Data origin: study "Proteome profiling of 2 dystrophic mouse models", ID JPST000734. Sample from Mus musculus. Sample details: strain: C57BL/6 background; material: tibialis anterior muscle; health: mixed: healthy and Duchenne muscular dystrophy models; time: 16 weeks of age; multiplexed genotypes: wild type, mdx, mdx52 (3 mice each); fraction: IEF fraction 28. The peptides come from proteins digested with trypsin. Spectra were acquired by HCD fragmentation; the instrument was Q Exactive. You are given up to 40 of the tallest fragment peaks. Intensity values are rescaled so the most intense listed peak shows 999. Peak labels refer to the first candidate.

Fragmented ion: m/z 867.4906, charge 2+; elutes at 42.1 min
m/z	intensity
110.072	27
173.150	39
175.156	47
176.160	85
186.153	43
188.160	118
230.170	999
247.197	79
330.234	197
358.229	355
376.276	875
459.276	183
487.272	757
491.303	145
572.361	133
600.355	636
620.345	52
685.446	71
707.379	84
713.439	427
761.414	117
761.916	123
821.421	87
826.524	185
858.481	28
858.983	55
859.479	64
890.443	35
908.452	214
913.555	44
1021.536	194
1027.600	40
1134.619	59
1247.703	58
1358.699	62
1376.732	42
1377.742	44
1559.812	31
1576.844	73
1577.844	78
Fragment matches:
- 230.170: whole tag
- 330.234: a1+
- 358.229: b1+
- 376.276: y1+
- 459.276: a2+
- 487.272: b2+
- 491.303: y2+
- 572.361: a3+
- 600.355: b3+
- 620.345: y3+
- 685.446: a4+
- 707.379: y4+
- 713.439: b4+
- 821.421: y5+
- 826.524: b5+
- 858.481: precursor-H2O++
- 858.983: precursor-H2O++ iso1
- 859.479: precursor-H2O++ iso2
- 890.443: y6-H2O+
- 908.452: y6+
- 913.555: b6+
- 1021.536: y7+
- 1027.600: b7+
- 1134.619: y8+
- 1247.703: y9+
- 1358.699: b10+
Peptide call: [+229.1629]-QELILSNSEDK[+229.1629]
Match probability: 99%
Modified residues: a TMT 6/10/11-plex tag on the N-terminus and a TMT 6/10/11-plex tag on K11 | Molecular formula: C69[13C]8H130N16[15N]2O26 | Theoretical neutral mass: 1732.9613 Da | Matched intensity: 86% | Bonds covered: 10 of 10 | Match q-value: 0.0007 | Protein: Coatomer subunit alpha (Copa, Q8CIE6) | Residues: 261-271 | Taxon: Mus musculus | Measured neutral mass: 1732.967 Da